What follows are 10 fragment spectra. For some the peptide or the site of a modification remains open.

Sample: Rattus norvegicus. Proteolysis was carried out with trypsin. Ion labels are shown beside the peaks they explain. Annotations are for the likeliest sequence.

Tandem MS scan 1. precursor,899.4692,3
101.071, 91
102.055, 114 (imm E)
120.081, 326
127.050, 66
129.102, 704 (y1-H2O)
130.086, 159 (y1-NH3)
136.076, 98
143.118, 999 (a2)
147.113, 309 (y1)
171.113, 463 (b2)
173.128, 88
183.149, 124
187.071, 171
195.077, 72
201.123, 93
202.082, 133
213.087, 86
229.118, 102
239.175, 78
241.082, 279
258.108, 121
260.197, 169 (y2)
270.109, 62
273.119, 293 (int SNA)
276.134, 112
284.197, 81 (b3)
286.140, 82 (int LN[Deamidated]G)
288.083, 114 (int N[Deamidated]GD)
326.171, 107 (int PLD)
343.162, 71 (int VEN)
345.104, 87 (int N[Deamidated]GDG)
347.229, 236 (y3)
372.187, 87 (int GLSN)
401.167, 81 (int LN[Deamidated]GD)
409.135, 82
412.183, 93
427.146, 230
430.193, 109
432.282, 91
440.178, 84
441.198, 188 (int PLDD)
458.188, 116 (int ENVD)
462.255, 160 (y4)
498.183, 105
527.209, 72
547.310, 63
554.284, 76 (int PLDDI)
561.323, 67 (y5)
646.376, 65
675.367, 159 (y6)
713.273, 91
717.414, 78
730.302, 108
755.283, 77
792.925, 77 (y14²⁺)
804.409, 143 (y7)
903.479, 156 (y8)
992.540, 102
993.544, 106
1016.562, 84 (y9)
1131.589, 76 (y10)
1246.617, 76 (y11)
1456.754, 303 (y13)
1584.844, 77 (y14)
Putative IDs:
1. GLLN[Deamidated]GDGLSNAVKPLDDIVENVDSLK (confidence 85%)
2. GLLNGDGLSN[Deamidated]AVKPLDDIVENVDSLK (confidence 15%)
Too few site-determining ions to place the modification firmly.
Elemental formula: C116H194N30O43 | Calculated mass: 2695.3916 Da | Measured neutral mass: 2695.386 Da

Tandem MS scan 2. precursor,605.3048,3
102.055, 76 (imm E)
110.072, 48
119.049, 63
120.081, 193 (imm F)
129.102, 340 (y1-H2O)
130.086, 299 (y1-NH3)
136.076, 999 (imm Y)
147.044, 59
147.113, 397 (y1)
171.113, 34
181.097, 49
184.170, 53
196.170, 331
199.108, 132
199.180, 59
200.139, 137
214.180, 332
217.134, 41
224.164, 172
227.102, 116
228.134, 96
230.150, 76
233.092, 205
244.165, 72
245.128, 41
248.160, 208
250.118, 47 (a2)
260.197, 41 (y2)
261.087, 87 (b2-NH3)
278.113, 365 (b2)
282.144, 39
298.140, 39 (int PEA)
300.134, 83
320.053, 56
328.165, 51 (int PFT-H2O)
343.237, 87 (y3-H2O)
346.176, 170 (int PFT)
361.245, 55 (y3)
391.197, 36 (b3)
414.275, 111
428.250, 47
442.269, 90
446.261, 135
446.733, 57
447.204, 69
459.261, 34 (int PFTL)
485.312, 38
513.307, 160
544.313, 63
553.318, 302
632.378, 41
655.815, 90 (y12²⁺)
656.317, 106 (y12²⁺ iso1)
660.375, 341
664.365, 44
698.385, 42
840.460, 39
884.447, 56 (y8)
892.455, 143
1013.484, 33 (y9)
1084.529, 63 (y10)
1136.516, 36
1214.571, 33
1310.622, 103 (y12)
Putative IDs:
1. YNILPEAEGEAPFTLK, carrying a sodium ion in place of a proton (+21.982 Da) at an undetermined site (confidence 90%)
Measured neutral mass: 1812.893 Da

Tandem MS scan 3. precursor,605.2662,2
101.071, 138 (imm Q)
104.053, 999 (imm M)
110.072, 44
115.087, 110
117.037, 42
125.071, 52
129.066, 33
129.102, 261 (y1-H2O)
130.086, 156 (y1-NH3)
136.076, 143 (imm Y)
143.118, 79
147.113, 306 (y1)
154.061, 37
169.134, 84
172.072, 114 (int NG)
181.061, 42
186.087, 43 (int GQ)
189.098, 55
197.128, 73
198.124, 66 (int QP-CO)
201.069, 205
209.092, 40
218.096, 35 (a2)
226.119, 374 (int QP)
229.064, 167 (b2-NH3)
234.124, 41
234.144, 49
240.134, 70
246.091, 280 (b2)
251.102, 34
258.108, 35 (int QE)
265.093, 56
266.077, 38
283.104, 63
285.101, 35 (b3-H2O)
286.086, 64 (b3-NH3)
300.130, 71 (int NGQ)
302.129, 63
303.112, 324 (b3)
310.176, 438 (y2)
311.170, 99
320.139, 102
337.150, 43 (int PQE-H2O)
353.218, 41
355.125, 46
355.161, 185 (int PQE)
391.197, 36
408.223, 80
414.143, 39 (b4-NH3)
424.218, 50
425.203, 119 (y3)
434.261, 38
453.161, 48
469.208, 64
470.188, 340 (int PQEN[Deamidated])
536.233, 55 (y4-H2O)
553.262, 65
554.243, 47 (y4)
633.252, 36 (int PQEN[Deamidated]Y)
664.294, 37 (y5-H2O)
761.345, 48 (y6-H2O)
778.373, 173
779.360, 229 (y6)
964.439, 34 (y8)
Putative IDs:
1. MNGQPQEN[Deamidated]YK (confidence 65%)
2. MNGQ[Deamidated]PQENYK (confidence 15%)
3. MNGQPQ[Deamidated]ENYK (confidence 15%)
Too few site-determining ions to place the modification firmly.
Measured neutral mass: 1208.518 Da

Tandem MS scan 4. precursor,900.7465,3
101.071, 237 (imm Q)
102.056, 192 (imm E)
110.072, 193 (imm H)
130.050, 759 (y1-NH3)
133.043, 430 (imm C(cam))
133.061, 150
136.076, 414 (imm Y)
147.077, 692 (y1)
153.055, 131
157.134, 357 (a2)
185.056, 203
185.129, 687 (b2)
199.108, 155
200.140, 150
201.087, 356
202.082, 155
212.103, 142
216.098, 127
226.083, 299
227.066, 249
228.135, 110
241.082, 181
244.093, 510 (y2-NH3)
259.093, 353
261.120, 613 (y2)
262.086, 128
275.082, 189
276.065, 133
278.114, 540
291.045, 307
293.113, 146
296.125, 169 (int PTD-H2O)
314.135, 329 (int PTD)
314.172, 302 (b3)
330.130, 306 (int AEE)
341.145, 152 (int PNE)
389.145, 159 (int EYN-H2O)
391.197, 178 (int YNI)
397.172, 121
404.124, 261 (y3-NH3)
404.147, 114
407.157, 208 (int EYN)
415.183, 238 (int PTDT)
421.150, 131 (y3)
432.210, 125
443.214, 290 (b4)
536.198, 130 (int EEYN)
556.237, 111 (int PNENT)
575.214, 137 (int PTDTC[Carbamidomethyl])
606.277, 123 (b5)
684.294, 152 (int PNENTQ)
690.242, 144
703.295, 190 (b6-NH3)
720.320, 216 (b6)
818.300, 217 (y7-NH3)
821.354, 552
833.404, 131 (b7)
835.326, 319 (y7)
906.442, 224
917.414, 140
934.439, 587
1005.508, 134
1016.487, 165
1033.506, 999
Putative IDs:
1. LAEEYNIPNENTQHLVPTDTC[Carbamidomethyl]NQ (confidence 90%)
Elemental formula: C113H174N32O43S | Calculated mass: 2699.2133 Da | Species: Rattus norvegicus | Measured neutral mass: 2699.218 Da

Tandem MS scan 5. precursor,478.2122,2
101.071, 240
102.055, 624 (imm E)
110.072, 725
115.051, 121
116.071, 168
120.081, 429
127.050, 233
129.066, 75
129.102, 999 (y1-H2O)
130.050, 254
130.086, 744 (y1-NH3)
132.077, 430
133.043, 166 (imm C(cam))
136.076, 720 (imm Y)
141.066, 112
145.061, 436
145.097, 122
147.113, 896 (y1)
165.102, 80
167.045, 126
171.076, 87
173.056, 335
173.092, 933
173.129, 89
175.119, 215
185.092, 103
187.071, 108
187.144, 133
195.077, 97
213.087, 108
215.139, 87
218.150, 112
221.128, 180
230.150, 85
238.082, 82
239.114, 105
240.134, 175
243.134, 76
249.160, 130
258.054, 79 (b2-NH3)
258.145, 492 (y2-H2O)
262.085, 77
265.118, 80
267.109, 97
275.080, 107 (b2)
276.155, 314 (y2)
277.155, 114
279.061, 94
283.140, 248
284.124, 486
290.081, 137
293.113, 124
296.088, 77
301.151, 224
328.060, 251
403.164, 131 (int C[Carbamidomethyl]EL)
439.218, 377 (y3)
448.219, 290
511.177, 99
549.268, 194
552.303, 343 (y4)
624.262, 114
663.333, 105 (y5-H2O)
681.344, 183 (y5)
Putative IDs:
1. NC[Carbamidomethyl]ELYEK (confidence 99%)
Elemental formula: C40H62N10O15S | Calculated mass: 954.4117 Da | Species: Rattus norvegicus | Measured neutral mass: 954.410 Da

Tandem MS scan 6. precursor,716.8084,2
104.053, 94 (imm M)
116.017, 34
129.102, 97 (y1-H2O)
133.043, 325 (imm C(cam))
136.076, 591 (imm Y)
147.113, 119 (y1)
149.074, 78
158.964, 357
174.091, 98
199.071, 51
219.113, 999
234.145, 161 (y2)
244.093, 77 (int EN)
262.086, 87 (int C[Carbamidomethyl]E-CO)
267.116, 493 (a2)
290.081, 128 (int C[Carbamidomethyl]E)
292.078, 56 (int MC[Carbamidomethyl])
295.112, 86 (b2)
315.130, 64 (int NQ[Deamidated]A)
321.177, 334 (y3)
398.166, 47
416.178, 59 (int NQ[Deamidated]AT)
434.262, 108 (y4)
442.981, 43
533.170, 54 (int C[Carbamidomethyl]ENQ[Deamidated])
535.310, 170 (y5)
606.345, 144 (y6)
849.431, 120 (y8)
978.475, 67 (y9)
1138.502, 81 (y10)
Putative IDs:
1. YMC[Carbamidomethyl]ENQ[Deamidated]ATISSK (confidence 55%)
2. YMC[Carbamidomethyl]EN[Deamidated]QATISSK (confidence 45%)
Too few site-determining ions to place the modification firmly.
Species: Rattus norvegicus | Measured neutral mass: 1431.602 Da

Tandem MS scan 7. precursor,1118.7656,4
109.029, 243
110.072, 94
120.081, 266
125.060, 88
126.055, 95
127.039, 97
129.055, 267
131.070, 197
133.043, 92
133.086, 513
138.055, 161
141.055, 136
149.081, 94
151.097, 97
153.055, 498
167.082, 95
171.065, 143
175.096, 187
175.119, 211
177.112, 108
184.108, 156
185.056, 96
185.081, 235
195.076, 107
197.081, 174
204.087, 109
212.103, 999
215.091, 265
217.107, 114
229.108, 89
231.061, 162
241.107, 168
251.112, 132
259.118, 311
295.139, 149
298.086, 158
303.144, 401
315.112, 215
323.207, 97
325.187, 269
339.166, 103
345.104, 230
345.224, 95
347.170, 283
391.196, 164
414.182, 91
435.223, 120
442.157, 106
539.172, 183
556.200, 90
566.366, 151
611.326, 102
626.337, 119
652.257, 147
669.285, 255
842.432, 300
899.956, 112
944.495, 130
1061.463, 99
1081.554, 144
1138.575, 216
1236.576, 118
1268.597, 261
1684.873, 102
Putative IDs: none found
Measured neutral mass: 4471.033 Da

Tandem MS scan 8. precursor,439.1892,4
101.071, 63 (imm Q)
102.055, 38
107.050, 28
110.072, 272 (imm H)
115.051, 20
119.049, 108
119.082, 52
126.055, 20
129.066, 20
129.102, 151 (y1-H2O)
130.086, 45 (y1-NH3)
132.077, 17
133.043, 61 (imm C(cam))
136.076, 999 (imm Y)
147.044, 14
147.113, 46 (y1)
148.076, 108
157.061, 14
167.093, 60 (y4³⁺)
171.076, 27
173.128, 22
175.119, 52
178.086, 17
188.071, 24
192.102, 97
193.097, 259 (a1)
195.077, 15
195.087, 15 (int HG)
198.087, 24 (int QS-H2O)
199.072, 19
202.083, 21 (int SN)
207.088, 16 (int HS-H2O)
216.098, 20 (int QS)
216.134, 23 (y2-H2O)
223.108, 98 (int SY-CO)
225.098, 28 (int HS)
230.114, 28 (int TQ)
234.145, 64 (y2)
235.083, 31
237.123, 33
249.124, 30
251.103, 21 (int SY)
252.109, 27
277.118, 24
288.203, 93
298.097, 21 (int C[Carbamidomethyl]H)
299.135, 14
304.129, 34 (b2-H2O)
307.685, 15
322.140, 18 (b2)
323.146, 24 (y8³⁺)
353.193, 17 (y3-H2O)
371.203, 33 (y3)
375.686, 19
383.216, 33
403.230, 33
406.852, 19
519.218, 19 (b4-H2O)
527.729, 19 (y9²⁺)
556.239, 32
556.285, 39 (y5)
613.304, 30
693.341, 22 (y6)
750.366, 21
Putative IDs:
1. [Carbamidomethyl]-YTQSYSNC[Carbamidomethyl]HGQHSK (confidence 70%)
Measured neutral mass: 1752.728 Da

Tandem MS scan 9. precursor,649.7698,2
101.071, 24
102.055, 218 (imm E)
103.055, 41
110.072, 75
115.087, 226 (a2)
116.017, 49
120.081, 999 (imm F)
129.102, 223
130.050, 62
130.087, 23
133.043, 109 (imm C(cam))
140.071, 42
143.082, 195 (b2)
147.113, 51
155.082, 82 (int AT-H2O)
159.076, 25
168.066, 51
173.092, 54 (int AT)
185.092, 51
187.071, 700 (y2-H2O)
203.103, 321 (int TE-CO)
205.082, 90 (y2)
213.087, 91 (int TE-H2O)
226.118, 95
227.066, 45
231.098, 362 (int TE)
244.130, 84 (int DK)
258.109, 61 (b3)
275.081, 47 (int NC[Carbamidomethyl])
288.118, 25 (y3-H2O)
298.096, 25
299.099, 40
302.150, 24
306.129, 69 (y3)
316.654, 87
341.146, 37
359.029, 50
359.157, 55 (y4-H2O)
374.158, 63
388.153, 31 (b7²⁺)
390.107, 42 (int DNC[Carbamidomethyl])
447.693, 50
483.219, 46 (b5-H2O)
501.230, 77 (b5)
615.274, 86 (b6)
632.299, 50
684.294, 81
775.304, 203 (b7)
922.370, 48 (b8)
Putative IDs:
1. AADKDNC[Carbamidomethyl]FATEG (confidence 99%)
Elemental formula: C52H79N15O22S | Calculated mass: 1297.5245 Da | Species: Rattus norvegicus | Measured neutral mass: 1297.525 Da

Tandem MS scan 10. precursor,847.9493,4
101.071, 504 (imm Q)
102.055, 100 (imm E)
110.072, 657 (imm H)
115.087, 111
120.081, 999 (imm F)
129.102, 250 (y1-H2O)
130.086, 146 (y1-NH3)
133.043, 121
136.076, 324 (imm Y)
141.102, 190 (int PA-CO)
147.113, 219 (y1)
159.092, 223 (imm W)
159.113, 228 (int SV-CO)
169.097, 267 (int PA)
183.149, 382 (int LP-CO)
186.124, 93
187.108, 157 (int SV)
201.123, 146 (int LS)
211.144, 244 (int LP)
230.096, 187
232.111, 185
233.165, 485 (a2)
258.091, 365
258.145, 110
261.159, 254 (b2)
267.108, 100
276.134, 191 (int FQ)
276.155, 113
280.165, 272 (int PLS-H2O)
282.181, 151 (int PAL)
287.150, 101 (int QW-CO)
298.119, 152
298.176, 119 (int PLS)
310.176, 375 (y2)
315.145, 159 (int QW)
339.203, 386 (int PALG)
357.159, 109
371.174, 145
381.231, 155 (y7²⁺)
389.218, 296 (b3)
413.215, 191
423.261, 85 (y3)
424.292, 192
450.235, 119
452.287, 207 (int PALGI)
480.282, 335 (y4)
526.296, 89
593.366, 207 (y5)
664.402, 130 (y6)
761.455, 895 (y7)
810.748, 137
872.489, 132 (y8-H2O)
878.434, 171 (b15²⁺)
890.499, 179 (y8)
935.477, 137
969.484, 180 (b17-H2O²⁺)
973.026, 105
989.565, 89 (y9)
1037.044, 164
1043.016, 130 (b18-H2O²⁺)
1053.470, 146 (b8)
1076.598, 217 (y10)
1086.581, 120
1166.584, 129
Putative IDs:
1. IFQWQNVDLPGGLHQLSFPLSVEPALGIYK with a sodium ion in place of a proton (+21.982 Da); the site is not settled (confidence 40%)
Measured neutral mass: 3387.768 Da